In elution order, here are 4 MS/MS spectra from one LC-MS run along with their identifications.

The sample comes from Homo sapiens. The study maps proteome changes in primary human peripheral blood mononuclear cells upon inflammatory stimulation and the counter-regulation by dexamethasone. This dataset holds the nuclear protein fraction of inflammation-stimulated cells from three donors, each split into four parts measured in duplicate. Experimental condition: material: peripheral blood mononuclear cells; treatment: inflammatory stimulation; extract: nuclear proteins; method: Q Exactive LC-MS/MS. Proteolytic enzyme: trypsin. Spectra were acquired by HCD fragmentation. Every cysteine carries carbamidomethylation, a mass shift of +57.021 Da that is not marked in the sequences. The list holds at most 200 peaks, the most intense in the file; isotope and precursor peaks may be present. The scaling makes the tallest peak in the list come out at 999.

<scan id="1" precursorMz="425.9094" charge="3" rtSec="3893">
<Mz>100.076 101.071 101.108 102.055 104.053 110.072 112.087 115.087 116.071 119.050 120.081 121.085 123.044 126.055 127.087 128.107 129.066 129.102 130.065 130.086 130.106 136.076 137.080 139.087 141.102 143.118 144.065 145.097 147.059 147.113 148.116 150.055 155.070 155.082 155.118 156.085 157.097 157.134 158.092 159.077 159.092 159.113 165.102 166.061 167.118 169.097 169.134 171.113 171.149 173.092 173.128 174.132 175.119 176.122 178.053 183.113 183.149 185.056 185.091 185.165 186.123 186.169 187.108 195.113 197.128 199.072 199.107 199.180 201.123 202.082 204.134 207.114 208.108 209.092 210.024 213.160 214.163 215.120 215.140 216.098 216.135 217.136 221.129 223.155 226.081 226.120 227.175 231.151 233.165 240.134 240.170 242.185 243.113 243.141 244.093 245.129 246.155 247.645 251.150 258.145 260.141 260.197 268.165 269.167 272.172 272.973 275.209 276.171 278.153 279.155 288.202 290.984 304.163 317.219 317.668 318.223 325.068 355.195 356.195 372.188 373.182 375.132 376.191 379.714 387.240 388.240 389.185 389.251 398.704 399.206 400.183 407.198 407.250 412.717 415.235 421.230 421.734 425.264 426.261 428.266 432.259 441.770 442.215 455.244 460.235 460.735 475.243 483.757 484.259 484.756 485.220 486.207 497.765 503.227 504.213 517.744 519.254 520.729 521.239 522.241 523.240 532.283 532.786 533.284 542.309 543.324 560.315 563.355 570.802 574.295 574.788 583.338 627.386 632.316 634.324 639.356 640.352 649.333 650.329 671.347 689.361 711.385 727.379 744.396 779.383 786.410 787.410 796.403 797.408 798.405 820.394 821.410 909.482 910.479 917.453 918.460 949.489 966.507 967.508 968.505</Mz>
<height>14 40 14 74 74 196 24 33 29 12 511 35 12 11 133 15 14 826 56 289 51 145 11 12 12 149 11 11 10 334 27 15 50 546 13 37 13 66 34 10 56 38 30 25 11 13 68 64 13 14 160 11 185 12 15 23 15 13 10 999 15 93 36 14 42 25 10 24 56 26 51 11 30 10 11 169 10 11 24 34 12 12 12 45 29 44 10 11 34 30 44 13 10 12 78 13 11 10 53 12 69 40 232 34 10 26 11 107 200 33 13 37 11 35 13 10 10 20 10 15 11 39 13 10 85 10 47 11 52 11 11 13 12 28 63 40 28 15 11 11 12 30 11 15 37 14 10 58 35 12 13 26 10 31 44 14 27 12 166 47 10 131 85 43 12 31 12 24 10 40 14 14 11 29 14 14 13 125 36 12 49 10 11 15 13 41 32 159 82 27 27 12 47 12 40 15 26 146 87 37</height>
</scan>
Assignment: LVPGLFKNEMK - 99%
Chemical formula: C59H98N14O15S
Monoisotopic mass: 1274.7057 Da
Bond coverage: 9 of 10
Source protein: Polycomb complex protein BMI-1 (BMI1, P35226)
Position in protein: 82-92
Organism: Homo sapiens
Annotated peaks:
y_1 147.113
y_2 278.153
y_3 407.198
y_4 521.239
y_5 649.333
y_6 796.403
y_6^2+ 398.704
y_7 909.482
y_7^2+ 455.244
y_8 966.507
y_8^2+ 483.757
y_9^2+ 532.283
b_2 213.160
b_6 627.386
y_1-18 129.102
y_1-17 130.086
y_2-18 260.141
y_3-18 389.185
y_4-18 503.227
y_4-17 504.213
y_6-17 779.383
y_8-17 949.489
y_8-17^2+ 475.243
a_2 185.165
internal PG-28 127.087
internal GL-28 143.118
internal PG 155.082
internal VP-28 169.134
internal GL 171.113
internal VP 197.128
internal NE-28 216.098
internal NE-18 226.081
internal NE 244.093
internal PGL 268.165
internal FK 276.171
internal KNE 372.188
internal NEM 375.132
internal PGLF 415.235
internal FKNE 519.254
Imm-K 101.108
Imm-E 102.055
Imm-M 104.053
Imm-F 120.081
Imm-F 13C 121.085
y_1-18 13C 130.106
y_1 13C 148.116
internal PG 13C 156.085
a_2 13C 186.169
b_2 13C 214.163
internal PGL 13C 269.167
y_2 13C 279.155
y_6^2+ 13C 399.206
y_8^2+ 13C 484.259
y_8^2+ 13C2 484.756
y_4 13C 522.241
y_4 13C2 523.240
y_9^2+ 13C 532.786
y_9^2+ 13C2 533.284
y_6 13C 797.408
y_6 13C2 798.405
y_7 13C 910.479
y_8 13C 967.508
y_8 13C2 968.505

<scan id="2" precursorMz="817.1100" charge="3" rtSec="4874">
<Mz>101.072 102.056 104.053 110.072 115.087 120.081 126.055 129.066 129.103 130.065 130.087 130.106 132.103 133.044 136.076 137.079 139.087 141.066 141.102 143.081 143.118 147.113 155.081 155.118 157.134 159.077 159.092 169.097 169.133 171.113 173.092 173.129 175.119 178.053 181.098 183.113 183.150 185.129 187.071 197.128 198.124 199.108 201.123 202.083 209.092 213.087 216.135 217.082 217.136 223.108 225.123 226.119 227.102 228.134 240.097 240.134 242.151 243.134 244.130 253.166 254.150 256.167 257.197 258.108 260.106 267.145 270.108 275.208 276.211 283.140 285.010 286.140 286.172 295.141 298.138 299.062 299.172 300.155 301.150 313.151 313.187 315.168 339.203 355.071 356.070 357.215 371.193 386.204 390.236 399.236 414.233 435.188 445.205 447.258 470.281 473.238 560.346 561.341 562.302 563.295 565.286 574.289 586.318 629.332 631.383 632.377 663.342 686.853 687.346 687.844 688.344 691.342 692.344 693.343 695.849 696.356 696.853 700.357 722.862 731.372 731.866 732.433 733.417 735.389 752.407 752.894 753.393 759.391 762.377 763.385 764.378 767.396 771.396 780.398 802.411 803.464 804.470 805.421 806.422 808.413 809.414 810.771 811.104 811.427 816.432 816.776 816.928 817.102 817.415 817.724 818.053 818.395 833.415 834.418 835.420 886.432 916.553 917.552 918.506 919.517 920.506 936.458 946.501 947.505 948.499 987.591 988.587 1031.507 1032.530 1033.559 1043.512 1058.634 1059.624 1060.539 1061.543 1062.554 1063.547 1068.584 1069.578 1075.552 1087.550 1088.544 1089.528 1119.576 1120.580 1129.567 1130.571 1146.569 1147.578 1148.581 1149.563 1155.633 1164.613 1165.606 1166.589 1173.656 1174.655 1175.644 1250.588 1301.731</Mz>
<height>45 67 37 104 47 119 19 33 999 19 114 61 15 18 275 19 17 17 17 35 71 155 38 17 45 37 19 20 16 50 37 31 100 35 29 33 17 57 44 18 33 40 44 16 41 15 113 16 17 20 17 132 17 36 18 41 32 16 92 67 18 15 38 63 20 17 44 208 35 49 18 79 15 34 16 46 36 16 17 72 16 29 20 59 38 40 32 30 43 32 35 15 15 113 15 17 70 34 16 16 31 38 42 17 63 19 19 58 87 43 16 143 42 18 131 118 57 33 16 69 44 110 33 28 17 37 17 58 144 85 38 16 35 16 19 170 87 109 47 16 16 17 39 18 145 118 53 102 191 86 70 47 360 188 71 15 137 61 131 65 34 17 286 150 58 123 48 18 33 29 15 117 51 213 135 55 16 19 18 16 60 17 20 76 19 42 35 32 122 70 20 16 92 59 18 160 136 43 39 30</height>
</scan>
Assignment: LREYEAALNSKDAALATALGDKK with an M+1 precursor - 90%
Chemical formula: C106H178N30O36
Monoisotopic mass: 2447.3020 Da
Bond coverage: 20 of 22
Source protein: Lamin-B1 (LMNB1, P20700)
Position in protein: 135-157
Organism: Homo sapiens
Annotated peaks:
y_1 147.113
y_2 275.208
y_3 390.236
y_4 447.258
y_5 560.346
y_6 631.383
y_7 732.433
y_8 803.464
y_9 916.553
y_10 987.591
y_11 1058.634
y_12 1173.656
y_13 1301.731
b_3 399.236
b_4 562.302
b_5 691.342
b_6 762.377
b_7 833.415
b_8 946.501
b_9 1060.539
b_10 1147.578
b_10^2+ 574.289
b_12^2+ 695.849
b_13^2+ 731.372
b_21^2+ 1087.550
y_1-18 129.103
y_1-17 130.087
y_2-18 257.197
y_12-18 1155.633
b_2-17 253.166
b_9-17 1043.512
b_10-18 1129.567
b_10-18^2+ 565.286
b_11-18^2+ 629.332
b_12-18^2+ 686.853
b_12-17^2+ 687.346
b_13-17^2+ 722.862
a_7 805.421
a_8 918.506
a_10 1119.576
precursor-18^3+ 810.771
precursor-17^3+ 811.104
precursor^3+ 816.776
internal AA-28 115.087
internal AA 143.081
internal LG-28 143.118
internal AT-18 155.081
internal AL-28 157.134
internal DA-28 159.077
internal LG 171.113
internal AT 173.092
internal AL 185.129
internal DA 187.071
internal SK-18 198.124
internal NS 202.083
internal SK 216.135
internal LN 228.134
internal ALG 242.151
internal KD 244.130
internal AAL 256.167
internal DAA 258.108
internal LGD 286.140
internal ALN 299.172
internal GDK 301.150
internal LNS 315.168
internal ALAT 357.215
internal DAAL 371.193
internal ALNS 386.204
internal LGDK 414.233
internal YEAA 435.188
internal NSKD 445.205
Imm-E 102.056
Imm-Y 136.076
y_1-18 13C 130.106
Imm-Y 13C 137.079
internal SK 13C 217.136
y_2 13C 276.211
b_12-17^2+ 13C 687.844
b_12-17^2+ 13C2 688.344
b_5 13C 692.344
b_5 13C2 693.343
b_12^2+ 13C 696.356
b_12^2+ 13C2 696.853
b_6 13C 763.385
y_8 13C 804.470
a_7 13C 806.422
b_7 13C 834.418
b_7 13C2 835.420
y_9 13C 917.552
b_8 13C 947.505
y_10 13C 988.587
b_9 13C 1061.543
b_9 13C2 1062.554
a_10 13C 1120.580
b_10-18 13C 1130.571
b_10 13C 1148.581
y_12 13C 1174.655

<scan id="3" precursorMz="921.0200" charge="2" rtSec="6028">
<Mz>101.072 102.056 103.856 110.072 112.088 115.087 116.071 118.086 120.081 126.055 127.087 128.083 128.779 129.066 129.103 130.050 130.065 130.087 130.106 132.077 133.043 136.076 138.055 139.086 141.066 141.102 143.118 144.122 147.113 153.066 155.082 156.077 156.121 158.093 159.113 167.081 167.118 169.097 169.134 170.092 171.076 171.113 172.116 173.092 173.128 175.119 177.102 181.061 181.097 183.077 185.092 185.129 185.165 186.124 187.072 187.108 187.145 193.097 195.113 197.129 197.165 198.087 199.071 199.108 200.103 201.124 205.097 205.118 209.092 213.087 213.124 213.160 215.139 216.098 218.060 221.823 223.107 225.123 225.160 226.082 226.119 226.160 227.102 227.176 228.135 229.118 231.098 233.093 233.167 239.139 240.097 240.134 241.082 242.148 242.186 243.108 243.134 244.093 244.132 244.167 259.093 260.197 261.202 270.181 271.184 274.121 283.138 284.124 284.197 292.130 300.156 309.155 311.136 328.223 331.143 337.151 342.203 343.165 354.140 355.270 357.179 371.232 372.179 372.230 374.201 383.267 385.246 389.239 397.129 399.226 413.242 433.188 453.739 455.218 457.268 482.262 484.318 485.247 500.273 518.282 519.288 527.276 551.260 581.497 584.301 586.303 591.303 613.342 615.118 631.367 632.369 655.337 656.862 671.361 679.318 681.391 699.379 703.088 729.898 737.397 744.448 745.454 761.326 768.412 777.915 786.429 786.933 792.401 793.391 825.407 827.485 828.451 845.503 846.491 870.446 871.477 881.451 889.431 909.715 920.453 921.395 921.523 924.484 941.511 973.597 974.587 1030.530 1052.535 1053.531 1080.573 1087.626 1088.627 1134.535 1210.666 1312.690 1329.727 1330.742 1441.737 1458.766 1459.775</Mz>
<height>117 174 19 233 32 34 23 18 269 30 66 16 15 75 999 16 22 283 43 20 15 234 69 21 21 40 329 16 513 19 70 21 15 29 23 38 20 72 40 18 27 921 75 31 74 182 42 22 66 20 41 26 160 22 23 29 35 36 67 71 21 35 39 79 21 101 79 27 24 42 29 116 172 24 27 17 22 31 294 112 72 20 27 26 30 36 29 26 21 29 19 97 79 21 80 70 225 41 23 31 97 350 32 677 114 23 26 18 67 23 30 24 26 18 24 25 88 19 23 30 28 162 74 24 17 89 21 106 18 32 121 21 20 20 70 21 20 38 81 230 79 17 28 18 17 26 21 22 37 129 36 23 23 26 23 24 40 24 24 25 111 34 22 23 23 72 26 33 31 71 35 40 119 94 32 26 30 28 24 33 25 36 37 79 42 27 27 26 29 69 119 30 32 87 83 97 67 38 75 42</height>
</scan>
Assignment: VAVLENQNKTLIEELK - 99%
Chemical formula: C81H141N21O27
Monoisotopic mass: 1840.0306 Da
Bond coverage: 14 of 15
Annotated peaks:
y_1 147.113
y_2 260.197
y_3 389.239
y_4 518.282
y_5 631.367
y_6 744.448
y_7 845.503
y_8 973.597
y_9 1087.626
y_11 1329.727
y_12 1458.766
y_12^2+ 729.898
y_13^2+ 786.429
y_15^2+ 871.477
b_2 171.113
b_3 270.181
b_4 383.267
b_11 1210.666
y_1-18 129.103
y_1-17 130.087
y_3-18 371.232
y_4-18 500.273
y_7-18 827.485
y_11-17 1312.690
y_11-17^2+ 656.862
y_12-17 1441.737
y_13-17^2+ 777.915
b_7-17 737.397
b_10-17 1080.573
a_2 143.118
a_3 242.186
a_4 355.270
internal VL-28 185.165
internal TL-28 187.145
internal TL-18 197.129
internal VL 213.160
internal TL 215.139
internal EN-28 216.098
internal LE-18 225.123
internal EN-18 226.082
internal LI 227.176
internal EE-28 231.098
internal EE-18 241.082
internal NQ 243.108
internal LE 243.134
internal EN 244.093
internal EE 259.093
internal AVL 284.197
internal TLI 328.223
internal VLE 342.203
internal LEN 357.179
internal IEE 372.179
internal AVLE 413.242
internal TLIE 457.268
internal NQNK 485.247
Imm-Q 101.072
Imm-E 102.056
a_2 13C 144.122
b_2 13C 172.116
y_2 13C 261.202
b_3 13C 271.184
y_4 13C 519.288
y_5 13C 632.369
y_6 13C 745.454
y_13^2+ 13C 786.933
y_9 13C 1088.627
y_12 13C 1459.775

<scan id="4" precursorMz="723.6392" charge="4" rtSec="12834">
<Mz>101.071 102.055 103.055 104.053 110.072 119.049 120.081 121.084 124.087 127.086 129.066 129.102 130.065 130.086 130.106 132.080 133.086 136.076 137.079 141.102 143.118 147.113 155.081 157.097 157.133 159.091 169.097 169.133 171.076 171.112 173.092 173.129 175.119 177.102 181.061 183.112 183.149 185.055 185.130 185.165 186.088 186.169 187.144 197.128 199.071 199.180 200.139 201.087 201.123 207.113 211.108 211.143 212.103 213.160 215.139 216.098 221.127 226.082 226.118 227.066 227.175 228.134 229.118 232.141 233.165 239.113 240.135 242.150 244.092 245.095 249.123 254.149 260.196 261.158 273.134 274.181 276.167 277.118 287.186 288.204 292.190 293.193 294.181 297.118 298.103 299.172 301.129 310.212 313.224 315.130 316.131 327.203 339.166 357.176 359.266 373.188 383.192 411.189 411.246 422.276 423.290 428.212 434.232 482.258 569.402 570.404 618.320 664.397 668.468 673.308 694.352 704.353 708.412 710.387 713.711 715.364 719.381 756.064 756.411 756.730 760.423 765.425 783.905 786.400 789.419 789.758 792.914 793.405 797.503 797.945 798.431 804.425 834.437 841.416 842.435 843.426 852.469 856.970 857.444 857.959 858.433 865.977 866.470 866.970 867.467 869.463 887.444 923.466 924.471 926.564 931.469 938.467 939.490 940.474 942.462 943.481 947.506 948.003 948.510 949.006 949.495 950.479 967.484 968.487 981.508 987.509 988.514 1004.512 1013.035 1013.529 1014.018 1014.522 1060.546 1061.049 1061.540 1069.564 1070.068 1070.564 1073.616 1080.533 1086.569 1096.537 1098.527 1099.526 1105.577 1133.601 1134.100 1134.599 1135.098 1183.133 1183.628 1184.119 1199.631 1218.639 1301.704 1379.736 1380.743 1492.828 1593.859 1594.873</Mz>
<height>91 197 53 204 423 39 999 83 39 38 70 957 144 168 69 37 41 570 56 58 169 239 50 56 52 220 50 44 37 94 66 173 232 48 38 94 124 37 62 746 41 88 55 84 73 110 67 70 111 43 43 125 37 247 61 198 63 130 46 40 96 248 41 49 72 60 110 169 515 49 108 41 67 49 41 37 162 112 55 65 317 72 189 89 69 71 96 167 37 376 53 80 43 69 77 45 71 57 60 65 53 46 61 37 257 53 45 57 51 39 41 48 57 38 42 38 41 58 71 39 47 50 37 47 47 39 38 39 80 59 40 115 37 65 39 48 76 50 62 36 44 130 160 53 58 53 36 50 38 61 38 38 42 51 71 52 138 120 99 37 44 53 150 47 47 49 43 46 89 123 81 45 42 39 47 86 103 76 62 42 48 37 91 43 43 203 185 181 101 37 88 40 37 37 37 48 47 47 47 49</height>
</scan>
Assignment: VLNEAVGALMYHTITLTREDLEKFK - 99%
Chemical formula: C130H211N33O39S
Monoisotopic mass: 2890.5263 Da
Bond coverage: 17 of 24
Source protein: C-terminal-binding protein 1 (CTBP1, Q13363)
Position in protein: 66-90
Organism: Homo sapiens
Annotated peaks:
y_1 147.113
y_2 294.181
y_3 422.276
y_4^2+ 276.167
y_5 664.397
y_11 1379.736
y_12 1492.828
y_13 1593.859
y_14^2+ 865.977
y_15^2+ 947.506
y_16^2+ 1013.035
y_17^2+ 1069.564
y_19^2+ 1133.601
y_19^3+ 756.064
y_20^2+ 1183.133
y_21^2+ 1218.639
b_2 213.160
b_3 327.203
y_1-18 129.102
y_1-17 130.086
y_14-18^2+ 856.970
y_16-17^2+ 1004.512
y_17-18^2+ 1060.546
b_10-17 981.508
b_20-18^2+ 1105.577
a_2 185.165
precursor-17^4+ 719.381
internal AVG 228.134
internal GAL 242.150
internal NEA-18 297.118
internal AVGA 299.172
internal NEA 315.130
internal LNE-18 339.166
internal LNE 357.176
internal GALM 373.188
internal LNEA 428.212
Imm-E 102.055
Imm-M 104.053
Imm-H 110.072
Imm-F 120.081
Imm-Y 136.076
Imm-F 13C 121.084
y_1-18 13C 130.106
Imm-Y 13C 137.079
a_2 13C 186.169
internal NEA 13C 316.131
y_15^2+ 13C 948.003
y_15^2+ 13C2 948.510
y_15^2+ 13C3 949.006
y_16^2+ 13C 1013.529
y_17-18^2+ 13C 1061.049
y_17^2+ 13C 1070.068
y_17^2+ 13C2 1070.564
y_19^2+ 13C 1134.100
y_19^2+ 13C2 1134.599
y_19^2+ 13C3 1135.098
y_20^2+ 13C 1183.628
y_11 13C 1380.743
y_13 13C 1594.873